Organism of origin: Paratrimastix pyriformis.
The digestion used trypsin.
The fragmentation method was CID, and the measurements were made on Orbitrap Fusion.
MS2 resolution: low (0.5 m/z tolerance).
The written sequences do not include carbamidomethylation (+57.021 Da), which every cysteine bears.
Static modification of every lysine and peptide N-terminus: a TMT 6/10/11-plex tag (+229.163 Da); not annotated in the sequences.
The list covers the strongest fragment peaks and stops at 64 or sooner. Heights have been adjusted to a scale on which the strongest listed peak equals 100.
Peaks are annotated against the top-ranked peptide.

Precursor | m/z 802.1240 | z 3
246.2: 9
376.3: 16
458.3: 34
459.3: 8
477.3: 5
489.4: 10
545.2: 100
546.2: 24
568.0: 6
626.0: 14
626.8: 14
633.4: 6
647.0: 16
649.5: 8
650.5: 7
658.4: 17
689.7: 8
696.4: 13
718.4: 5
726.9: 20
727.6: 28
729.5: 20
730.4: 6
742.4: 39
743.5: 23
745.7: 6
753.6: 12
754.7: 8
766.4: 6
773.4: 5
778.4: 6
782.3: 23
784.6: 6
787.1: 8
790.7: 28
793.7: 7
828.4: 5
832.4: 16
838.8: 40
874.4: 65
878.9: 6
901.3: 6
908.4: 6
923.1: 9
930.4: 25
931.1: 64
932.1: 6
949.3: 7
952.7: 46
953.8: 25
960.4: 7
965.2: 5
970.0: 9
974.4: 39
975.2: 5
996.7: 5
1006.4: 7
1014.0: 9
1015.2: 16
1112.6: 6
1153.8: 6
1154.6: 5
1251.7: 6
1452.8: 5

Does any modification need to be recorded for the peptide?
No, none.

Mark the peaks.
y2 +AR (246.2) | y4 +PD (458.3) | y5 +S (545.2) | y6 +I (658.4) | y7 +A (729.5) | y11 (1112.6) | y14 +PGW (1452.8) | y14 2+ (726.9) | y16 2+ +PL (832.4) | b6 (742.4) | b8 +PL (952.7) | b11 2+ +PGW (647.0) | b12 2+ +V (696.4) | b13 2+ +N (753.6) | b14 2+ +G (782.3) | b15 2+ +L (838.8) | b16 2+ +A (874.4) | b17 2+ +I (930.4) | b18 2+ +S (974.4) | y10-NH3 (996.7) | y18-H2O 2+ (923.1) | b18-H2O 2+ (965.2) | y4 isotope (459.3) | y5 isotope (546.2) | y7 isotope (730.4) | b6 isotope (743.5) | b8 isotope (953.8)

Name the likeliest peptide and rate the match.
AAIGTVPLPGWVNGLAISPDAR, probability 0.99

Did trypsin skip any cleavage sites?
No, none.

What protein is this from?
U3 small nucleolar RNA-interacting protein 2 (PAPYR_4354, A0ABQ8UQ03), residues 375 to 396.

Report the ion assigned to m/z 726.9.
At m/z 726.9: y14 2+, corresponding to the last 14 residues (PGWVNGLAISPDAR), charge 2+.

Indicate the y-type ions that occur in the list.
y2, y4, y5, y6, y7, y11, y14 and y16.